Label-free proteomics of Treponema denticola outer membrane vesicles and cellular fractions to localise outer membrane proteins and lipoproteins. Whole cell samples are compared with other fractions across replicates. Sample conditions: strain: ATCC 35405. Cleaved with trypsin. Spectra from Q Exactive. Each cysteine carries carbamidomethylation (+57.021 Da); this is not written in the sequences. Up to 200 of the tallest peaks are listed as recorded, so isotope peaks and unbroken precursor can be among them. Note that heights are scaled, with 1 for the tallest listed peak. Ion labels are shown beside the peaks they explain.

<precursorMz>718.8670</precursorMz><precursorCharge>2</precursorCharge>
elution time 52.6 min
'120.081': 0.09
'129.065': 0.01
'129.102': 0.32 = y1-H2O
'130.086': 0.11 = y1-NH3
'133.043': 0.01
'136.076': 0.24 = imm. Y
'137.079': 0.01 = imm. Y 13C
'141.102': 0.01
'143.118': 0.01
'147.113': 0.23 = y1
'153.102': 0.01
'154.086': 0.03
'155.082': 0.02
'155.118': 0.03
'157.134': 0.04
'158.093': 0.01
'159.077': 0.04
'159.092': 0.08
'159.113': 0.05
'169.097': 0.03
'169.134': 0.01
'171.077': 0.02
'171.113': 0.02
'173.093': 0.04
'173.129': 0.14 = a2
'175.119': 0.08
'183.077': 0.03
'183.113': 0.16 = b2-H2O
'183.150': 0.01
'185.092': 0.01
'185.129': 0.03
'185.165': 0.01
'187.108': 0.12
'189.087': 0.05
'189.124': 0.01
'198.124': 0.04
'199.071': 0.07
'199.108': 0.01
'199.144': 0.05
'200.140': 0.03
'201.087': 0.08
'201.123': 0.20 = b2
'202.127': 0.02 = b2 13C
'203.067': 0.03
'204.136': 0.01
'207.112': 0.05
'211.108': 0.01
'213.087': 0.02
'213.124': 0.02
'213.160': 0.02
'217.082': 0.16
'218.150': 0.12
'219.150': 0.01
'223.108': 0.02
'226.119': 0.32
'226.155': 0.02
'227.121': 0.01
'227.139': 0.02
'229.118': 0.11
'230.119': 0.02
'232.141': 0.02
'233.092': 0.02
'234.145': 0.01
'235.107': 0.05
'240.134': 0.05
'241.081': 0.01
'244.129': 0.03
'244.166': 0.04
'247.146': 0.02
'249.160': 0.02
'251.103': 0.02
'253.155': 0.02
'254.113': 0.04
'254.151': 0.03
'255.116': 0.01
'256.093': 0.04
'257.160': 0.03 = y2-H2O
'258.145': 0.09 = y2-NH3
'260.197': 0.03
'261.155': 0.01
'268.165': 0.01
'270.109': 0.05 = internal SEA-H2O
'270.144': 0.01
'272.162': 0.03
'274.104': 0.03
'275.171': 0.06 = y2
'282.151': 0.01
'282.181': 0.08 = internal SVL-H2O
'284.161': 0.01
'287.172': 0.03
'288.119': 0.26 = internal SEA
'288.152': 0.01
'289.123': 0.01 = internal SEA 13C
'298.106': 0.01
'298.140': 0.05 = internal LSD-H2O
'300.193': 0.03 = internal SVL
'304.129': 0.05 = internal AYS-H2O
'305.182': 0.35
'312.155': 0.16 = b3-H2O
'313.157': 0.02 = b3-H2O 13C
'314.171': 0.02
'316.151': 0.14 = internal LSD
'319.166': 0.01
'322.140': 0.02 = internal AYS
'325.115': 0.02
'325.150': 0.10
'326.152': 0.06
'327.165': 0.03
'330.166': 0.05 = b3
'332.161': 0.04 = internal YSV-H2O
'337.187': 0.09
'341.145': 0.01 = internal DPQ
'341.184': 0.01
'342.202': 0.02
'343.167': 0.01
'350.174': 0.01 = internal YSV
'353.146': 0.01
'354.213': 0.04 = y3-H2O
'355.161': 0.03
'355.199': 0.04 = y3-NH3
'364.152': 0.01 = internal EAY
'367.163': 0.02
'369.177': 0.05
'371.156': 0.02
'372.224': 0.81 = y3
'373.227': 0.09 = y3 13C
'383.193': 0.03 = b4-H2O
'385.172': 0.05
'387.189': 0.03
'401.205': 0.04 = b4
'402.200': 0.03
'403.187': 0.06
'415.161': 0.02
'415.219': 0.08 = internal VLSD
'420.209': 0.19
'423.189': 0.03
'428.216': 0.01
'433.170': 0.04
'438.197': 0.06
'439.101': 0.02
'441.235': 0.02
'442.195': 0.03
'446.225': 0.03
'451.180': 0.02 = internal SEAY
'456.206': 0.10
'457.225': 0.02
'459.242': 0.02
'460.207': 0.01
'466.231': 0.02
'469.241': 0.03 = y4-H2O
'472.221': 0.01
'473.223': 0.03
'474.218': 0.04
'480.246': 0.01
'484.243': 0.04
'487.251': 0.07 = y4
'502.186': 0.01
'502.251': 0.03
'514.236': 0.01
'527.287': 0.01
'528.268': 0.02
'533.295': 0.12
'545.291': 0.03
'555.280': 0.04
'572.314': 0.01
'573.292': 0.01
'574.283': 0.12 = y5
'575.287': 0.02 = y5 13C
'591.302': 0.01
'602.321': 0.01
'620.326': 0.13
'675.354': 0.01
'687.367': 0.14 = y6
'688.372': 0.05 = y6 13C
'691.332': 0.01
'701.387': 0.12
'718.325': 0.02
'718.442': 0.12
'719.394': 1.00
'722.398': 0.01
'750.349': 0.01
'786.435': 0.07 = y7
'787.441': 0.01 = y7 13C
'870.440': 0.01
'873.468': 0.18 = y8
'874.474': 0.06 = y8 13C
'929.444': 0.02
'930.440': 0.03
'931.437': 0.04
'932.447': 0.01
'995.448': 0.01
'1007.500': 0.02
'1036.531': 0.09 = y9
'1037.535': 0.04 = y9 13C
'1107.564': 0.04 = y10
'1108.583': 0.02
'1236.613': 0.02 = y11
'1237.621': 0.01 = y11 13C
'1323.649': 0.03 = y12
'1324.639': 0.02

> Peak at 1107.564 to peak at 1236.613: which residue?
The spacing of 129.049 matches glutamate (E), whose residue mass is 129.043.

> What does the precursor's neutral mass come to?
Take the m/z, subtract 1.00728, multiply what remains by 2, and you get 1435.719 Da.

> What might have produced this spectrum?
ISEAYSVLSDPQK
Assignment confidence: very high, 99%

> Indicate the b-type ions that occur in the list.
b2, b3 and b4.

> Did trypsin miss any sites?
The peptide contains none.